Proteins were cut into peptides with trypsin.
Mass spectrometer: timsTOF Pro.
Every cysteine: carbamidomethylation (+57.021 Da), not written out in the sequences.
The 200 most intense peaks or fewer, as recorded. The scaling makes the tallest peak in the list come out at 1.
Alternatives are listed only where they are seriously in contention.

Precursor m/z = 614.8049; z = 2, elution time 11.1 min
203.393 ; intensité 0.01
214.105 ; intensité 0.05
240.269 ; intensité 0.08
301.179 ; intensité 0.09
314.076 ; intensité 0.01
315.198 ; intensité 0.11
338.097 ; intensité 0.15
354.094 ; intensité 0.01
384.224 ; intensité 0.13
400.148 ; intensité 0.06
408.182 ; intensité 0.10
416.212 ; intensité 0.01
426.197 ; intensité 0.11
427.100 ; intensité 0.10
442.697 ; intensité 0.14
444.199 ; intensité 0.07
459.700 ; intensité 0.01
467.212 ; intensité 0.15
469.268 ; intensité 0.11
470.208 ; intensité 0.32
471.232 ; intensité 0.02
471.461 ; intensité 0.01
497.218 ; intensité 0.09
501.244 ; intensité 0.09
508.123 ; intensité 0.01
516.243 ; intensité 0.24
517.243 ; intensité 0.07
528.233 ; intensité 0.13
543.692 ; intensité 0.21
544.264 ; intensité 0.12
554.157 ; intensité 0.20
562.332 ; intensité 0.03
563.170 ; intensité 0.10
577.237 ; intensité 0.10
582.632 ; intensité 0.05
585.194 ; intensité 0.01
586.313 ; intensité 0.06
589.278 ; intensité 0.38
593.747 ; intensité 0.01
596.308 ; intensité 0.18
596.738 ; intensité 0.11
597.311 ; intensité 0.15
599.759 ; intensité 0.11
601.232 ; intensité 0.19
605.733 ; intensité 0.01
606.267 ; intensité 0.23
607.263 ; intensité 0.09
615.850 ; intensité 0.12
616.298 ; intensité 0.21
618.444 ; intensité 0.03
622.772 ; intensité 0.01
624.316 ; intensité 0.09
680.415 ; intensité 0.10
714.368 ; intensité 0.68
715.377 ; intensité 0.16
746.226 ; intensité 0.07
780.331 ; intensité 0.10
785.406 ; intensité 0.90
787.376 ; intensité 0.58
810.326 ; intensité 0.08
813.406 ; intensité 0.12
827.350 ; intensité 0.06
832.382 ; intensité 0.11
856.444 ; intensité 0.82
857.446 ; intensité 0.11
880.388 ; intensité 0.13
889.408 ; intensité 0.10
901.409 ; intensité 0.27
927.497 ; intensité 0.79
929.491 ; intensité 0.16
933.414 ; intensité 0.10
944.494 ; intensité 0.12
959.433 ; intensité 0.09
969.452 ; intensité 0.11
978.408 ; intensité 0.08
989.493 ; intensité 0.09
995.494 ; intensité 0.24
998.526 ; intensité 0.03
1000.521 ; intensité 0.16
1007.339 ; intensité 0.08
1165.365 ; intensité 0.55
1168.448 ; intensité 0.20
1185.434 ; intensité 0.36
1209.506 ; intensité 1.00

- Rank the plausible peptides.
    ETAAAAVAQDPGK (confidence 99%)

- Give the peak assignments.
  * 301.18 = y3
* 416.21 = y4
* 426.20 = b5-H2O
* 444.20 = b5
* 544.26 = y5
* 596.31 = b7-H2O
* 714.37 = y7
* 715.38 = y7 isotope
* 785.41 = y8
* 813.41 = b9
* 856.44 = y9
* 857.45 = y9 isotope
* 927.50 = y10
* 998.53 = y11

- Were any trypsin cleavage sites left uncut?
  Missed cleavages: none.

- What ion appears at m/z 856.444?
  m/z 856.444, ion y9, the last 9 residues (AAVAQDPGK), charge 1+.